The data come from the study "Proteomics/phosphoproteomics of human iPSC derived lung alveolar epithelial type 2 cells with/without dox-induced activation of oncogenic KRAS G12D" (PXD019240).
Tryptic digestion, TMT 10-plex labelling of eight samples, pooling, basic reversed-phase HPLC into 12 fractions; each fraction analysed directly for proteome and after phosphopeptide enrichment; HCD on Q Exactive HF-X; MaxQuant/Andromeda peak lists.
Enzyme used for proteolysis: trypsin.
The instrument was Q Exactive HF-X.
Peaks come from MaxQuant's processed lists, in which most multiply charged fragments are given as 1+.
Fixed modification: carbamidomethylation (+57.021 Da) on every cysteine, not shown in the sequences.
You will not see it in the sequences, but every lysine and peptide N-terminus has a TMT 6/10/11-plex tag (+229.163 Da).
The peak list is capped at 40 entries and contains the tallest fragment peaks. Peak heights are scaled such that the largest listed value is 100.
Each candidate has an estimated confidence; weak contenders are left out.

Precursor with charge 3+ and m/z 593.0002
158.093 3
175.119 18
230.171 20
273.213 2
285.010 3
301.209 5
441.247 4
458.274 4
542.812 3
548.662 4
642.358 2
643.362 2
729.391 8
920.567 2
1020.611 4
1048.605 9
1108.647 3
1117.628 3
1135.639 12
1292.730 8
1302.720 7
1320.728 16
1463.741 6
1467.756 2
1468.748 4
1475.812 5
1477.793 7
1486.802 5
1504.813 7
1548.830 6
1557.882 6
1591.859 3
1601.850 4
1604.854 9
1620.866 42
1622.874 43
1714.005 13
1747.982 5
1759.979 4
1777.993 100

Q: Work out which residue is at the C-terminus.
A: Arginine, R.

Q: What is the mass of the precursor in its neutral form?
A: Applying (m/z − 1.00728) × 3 yields 1775.979 Da.

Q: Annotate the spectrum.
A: y1 175.12, y4 458.27, y6 642.36, y7 729.39, y10 1302.72, b1 301.21, b6 1048.61, b7 1135.64, y1-NH3 158.09, y4-NH3 441.25, b7-H2O 1117.63, a1 273.21, a6 1020.61, whole tag 230.17

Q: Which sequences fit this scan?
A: ASSSKESPSPSVR (confidence 0.99)